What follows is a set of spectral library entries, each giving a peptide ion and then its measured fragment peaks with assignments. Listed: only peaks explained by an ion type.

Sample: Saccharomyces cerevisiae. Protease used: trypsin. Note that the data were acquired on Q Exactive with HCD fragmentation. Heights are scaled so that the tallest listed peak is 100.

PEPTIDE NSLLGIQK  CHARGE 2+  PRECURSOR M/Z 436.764
- mz 84.045 intens 3 = Imm-Q-NH3
- mz 84.081 intens 27 = Imm-K-NH3
- mz 86.097 intens 100 = Imm-L/I
- mz 87.056 intens 25 = a1
- mz 101.071 intens 8 = Imm-Q
- mz 129.102 intens 20 = y1-H2O
- mz 130.086 intens 7 = y1-NH3
- mz 143.118 intens 5 = int LG-CO
- mz 147.113 intens 14 = y1
- mz 171.113 intens 3 = int LG
- mz 173.128 intens 9 = int SL-CO
- mz 174.087 intens 31 = a2
- mz 184.071 intens 6 = b2-H2O
- mz 201.123 intens 4 = int SL
- mz 202.082 intens 26 = b2
- mz 242.150 intens 3 = int IQ
- mz 257.160 intens 10 = y2-H2O
- mz 258.144 intens 17 = y2-NH3
- mz 275.171 intens 17 = y2
- mz 284.198 intens 5 = int LLG
- mz 297.155 intens 9 = b3-H2O
- mz 298.137 intens 6 = b3-NH3
- mz 299.171 intens 6 = int GIQ
- mz 315.166 intens 17 = b3
- mz 388.255 intens 5 = y3
- mz 412.255 intens 5 = int LGIQ
- mz 428.253 intens 4 = b4
- mz 445.276 intens 42 = y4
- mz 558.361 intens 41 = y5
- mz 671.444 intens 19 = y6
- mz 758.475 intens 5 = y7
P(correct): 99%

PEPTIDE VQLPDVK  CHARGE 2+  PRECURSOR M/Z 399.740
- mz 70.066 intens 4 = Imm-P
- mz 72.081 intens 100 = Imm-V
- mz 84.081 intens 10 = Imm-K-NH3
- mz 86.097 intens 39 = Imm-L/I
- mz 101.071 intens 3 = Imm-Q
- mz 129.102 intens 17 = y1-H2O
- mz 130.086 intens 3 = y1-NH3
- mz 147.112 intens 16 = y1
- mz 200.139 intens 3 = a2
- mz 211.107 intens 18 = b2-NH3
- mz 213.086 intens 5 = int PD
- mz 228.133 intens 34 = b2
- mz 246.180 intens 35 = y2
- mz 312.154 intens 6 = int PDV
- mz 326.172 intens 10 = int LPD
- mz 341.219 intens 3 = b3
- mz 361.207 intens 4 = y3
- mz 458.260 intens 23 = y4
- mz 571.342 intens 13 = y5
- mz 682.383 intens 4 = y6-NH3
P(correct): 99%

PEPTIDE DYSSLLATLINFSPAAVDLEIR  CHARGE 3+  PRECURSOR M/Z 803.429
- mz 175.119 intens 4 = y1
- mz 215.138 intens 3 = int TL
- mz 228.133 intens 4 = int IN
- mz 234.123 intens 6 = int NF-CO
- mz 240.133 intens 5 = int PAA
- mz 251.101 intens 45 = a2
- mz 262.118 intens 5 = int NF
- mz 268.163 intens 8 = int LAT-H2O
- mz 279.096 intens 15 = b2
- mz 286.176 intens 5 = int LAT
- mz 288.202 intens 6 = y2
- mz 348.119 intens 5 = b3-H2O
- mz 435.148 intens 7 = b4-H2O
- mz 492.277 intens 15 = y9²⁺
- mz 530.325 intens 15 = y4
- mz 548.231 intens 6 = b5-H2O
- mz 645.354 intens 22 = y5
- mz 744.415 intens 16 = y6
- mz 815.460 intens 26 = y7
- mz 833.398 intens 5 = b8-H2O
- mz 886.498 intens 15 = y8
- mz 946.478 intens 4 = b9-H2O
- mz 983.549 intens 100 = y9
- mz 1070.580 intens 37 = y10
- mz 1217.652 intens 13 = y11
- mz 1331.686 intens 24 = y12
- mz 1444.783 intens 7 = y13
P(correct): 99%